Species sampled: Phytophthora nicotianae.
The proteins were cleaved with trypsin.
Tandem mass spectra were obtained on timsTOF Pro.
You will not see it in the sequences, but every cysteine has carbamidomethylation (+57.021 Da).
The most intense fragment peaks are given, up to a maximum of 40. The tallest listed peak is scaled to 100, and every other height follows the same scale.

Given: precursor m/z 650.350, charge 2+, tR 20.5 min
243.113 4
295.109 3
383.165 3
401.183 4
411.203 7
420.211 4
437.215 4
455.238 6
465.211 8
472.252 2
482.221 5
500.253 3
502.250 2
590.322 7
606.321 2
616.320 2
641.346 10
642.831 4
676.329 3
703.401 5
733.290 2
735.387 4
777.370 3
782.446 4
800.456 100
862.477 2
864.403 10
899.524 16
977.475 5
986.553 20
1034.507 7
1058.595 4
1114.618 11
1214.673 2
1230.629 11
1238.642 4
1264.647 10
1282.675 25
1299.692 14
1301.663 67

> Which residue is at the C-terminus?
Lysine (K)

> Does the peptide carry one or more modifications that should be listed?
No modifications to list.

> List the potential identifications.
ANGASVPIGIDASK, probability 99%

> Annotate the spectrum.
243.11 (b3), 383.17 (b5-H2O), 401.18 (b5), 420.21 (y4), 472.25 (a6), 500.25 (b6), 590.32 (y6), 606.32 (y13-NH3++), 641.35 (precursor-H2O++), 703.40 (y7), 782.45 (y8-H2O), 800.46 (y8), 862.48 (b10-H2O), 899.52 (y9), 986.55 (y10), 1114.62 (y12), 1299.69 (precursor)
Apparently also in the isolation window: APVGLSTWNNSR, charge 2, m/z 651.34; its peaks: 777.37 (y6), 864.40 (y7), 1034.51 (y9), 1230.63 (y11)